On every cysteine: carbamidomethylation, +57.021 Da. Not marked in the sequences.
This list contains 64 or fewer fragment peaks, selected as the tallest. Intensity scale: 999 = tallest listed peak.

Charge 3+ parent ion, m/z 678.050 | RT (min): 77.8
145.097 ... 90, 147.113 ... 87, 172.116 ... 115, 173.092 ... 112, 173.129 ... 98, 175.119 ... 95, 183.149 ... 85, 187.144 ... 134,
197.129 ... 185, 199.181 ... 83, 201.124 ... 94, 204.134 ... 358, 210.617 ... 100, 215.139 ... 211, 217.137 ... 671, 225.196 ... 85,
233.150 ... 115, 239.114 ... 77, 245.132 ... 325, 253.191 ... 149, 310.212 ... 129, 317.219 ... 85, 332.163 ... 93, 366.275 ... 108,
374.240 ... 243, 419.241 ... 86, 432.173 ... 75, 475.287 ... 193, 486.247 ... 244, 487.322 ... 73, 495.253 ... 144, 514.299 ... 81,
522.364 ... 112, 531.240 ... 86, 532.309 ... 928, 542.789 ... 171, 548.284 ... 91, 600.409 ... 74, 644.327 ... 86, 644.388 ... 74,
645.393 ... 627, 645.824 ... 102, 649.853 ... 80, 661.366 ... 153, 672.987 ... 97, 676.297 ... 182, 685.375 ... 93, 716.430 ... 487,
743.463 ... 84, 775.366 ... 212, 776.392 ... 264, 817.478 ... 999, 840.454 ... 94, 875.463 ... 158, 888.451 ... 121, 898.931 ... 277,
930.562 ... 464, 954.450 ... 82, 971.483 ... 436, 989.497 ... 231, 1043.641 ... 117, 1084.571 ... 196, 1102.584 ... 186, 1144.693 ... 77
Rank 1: MLSSQEVLTLITALGTGIGK
Match probability: 0.99
Modifications: none | Elemental formula: C89H158N22O29S | Theoretical neutral mass: 2031.1286 Da | Cleavages seen: 16 of 19 | Source protein: DNA gyrase subunit B (gyrB, Q0KFR6) | Protein positions: 489-508
Labelled peaks: 145.097 -> internal TA-CO; 147.113 -> y1; 173.092 -> internal TA; 173.129 -> internal LS-CO; 187.144 -> internal LT-CO; 197.129 -> internal LT-H2O; 201.124 -> internal LS; 204.134 -> y2; 215.139 -> internal LT; 217.137 -> a2; 245.132 -> b2; 317.219 -> y3; 332.163 -> b3; 374.240 -> y4; 432.173 -> internal SSQE; 475.287 -> y5; 514.299 -> y6-H2O; 532.309 -> y6; 645.393 -> y7; 676.297 -> b6; 716.430 -> y8; 775.366 -> b7; 817.478 -> y9; 888.451 -> b8; 930.562 -> y10; 971.483 -> b9-H2O; 989.497 -> b9; 1043.641 -> y11; 1084.571 -> b10-H2O; 1102.584 -> b10; 1144.693 -> y12

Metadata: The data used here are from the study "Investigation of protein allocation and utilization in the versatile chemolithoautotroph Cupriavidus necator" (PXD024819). Source species: Cupriavidus necator H16. Sample conditions: strain: H16 (DSM 428); genome: GCA_000009285.2; material: whole cells; setting: chemostat steady state; medium: minimal medium, ammonium limitation (fructose carbon source); dilution rate: 0.25 per hour. The peptides result from digestion with trypsin. Spectra were acquired by HCD fragmentation; the instrument was Q Exactive HF.